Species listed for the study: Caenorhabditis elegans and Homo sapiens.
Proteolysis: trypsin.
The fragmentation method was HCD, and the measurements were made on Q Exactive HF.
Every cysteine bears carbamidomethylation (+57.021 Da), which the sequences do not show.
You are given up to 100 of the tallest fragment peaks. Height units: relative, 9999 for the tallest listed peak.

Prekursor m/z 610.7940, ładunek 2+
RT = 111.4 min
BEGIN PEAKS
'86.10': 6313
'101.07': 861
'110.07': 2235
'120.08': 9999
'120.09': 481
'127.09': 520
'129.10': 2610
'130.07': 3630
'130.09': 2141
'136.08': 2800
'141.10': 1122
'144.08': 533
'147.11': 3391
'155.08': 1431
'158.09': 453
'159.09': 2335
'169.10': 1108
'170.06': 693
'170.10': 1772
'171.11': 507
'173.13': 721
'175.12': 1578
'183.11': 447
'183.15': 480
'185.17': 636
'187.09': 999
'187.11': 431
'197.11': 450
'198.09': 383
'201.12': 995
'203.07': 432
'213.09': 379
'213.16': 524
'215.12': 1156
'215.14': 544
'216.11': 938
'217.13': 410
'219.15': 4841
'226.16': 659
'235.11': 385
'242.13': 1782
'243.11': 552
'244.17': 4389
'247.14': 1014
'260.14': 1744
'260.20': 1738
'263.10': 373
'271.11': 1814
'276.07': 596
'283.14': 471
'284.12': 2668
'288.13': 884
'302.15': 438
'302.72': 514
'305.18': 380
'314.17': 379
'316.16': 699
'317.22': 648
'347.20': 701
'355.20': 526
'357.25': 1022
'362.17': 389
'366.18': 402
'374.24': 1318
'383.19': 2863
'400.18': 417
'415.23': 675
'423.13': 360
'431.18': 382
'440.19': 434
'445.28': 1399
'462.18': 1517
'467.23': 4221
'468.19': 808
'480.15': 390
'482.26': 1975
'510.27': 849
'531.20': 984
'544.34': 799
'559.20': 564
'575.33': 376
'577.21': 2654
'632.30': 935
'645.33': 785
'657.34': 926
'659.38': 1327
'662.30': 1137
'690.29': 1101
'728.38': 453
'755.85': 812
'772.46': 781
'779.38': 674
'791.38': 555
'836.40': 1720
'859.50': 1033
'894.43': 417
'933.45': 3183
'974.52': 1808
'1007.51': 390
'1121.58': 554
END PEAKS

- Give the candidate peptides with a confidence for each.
  WTPGFCDLPK
Estimated confidence: very high, 99%

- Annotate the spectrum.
  86.10 is imm L/I; 120.08 is imm F; 129.10 is y1-H2O+; 130.09 is y1-NH3+; 147.11 is y1+; 159.09 is imm W; 226.16 is y2-H2O+; 244.17 is y2+; 260.14 is a2+; 288.13 is b2+; 302.15 is int. PGF; 357.25 is y3+; 423.13 is int. FCD; 462.18 is int. PGFC; 467.23 is y8++; 480.15 is int. GFCD; 577.21 is int. PGFCD; 690.29 is int. PGFCDL; 779.38 is y6+; 836.40 is y7+; 933.45 is y8+
Probable co-eluting peptide: VFDSIDVAGGLK, charge 2, m/z 610.83; its peaks: 247.14 is b2+; 260.20 is y2+; 317.22 is y3+; 362.17 is b3+; 374.24 is y4+; 445.28 is y5+; 544.34 is y6+; 659.38 is y7+; 772.46 is y8+; 974.52 is y10+; 1121.58 is y11+